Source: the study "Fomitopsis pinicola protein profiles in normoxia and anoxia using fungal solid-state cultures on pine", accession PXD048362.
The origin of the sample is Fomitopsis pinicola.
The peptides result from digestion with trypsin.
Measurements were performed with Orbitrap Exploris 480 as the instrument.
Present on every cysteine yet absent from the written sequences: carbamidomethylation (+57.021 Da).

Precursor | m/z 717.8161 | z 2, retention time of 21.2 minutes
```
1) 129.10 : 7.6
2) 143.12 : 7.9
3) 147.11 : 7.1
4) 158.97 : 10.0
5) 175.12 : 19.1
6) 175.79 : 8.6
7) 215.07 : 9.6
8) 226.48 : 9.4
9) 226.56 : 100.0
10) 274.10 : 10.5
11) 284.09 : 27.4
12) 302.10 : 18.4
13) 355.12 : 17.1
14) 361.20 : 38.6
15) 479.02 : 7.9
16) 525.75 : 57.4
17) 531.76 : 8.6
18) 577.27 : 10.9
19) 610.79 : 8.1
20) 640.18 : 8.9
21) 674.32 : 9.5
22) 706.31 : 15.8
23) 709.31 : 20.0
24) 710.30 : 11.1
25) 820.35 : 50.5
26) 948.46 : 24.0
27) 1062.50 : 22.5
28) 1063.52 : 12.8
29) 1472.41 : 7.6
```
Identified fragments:
  175.12 y1 +R
  361.20 y2 +W
  577.27 y4 +SE
  706.31 y5 +E
  820.35 y6 +N
  948.46 y7 +K
  1062.50 y8 +N
  531.76 y8^2+
  610.79 y10^2+ +SA
  215.07 b2 +(ac)-GD
  302.10 b3 +S
  284.09 b3-H2O
  355.12 b4-H2O
  274.10 a3
  709.31 precursor-NH3^2+
Ranking:
#1 (ac)-GDSANKNESEWR	99%
Modifications: acetylation on the N-terminus
Intensity explained: 53%
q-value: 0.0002
Source protein: Peptide-methionine (R)-S-oxide reductase (FOMPIDRAFT_1023393, S8FI08)
Position in protein: 2-13
Measured neutral mass: 1433.618 Da
Residues the ladder does not order: G1-D2, S9-E10